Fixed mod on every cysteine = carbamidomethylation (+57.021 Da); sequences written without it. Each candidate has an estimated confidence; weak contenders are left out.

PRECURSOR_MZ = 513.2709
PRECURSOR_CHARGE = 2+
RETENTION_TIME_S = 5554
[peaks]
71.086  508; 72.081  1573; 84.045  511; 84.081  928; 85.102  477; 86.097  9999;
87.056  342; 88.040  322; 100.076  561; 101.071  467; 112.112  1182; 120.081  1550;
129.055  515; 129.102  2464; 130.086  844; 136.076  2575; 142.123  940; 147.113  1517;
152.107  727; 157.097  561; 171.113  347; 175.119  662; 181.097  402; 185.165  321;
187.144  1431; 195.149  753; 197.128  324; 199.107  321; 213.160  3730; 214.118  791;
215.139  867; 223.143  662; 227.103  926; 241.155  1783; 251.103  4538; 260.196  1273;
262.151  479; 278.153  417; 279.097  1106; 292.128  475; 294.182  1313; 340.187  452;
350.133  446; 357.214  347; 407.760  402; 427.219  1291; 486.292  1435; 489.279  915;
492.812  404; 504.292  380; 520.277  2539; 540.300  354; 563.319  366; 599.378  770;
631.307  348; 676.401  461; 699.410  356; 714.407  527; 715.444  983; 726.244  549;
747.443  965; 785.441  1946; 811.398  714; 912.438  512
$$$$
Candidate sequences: {"DYALTAIMK": "85%", "ITYQPEFK": "5%"}
Formula: C46H76N10O14S
Error: +0.9 ppm
Backbone bonds with an ion: 5 of 8
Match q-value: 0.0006
Order taken from the database: D1-Y2, T5-I7
Fragment matches, taking the likeliest candidate: immonium K-NH3 at 84.081 | immonium L/I at 86.097 | a1 at 88.040 | y1-H2O at 129.102 | y1-NH3 at 130.086 | immonium Y at 136.076 | y1 at 147.113 | a2 at 251.103 | y2 at 278.153 | b2 at 279.097 | b3 at 350.133 | int(ALTA) at 357.214 | y5 at 563.319 | y6 at 676.401 | y7 at 747.443

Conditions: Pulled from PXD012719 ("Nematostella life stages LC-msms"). The sample was prepared from Nematostella vectensis. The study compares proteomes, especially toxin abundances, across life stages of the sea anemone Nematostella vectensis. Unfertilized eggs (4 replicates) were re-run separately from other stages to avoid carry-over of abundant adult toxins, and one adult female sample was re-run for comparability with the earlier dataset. Cleaved with trypsin. Instrument and fragmentation method: Q Exactive, HCD.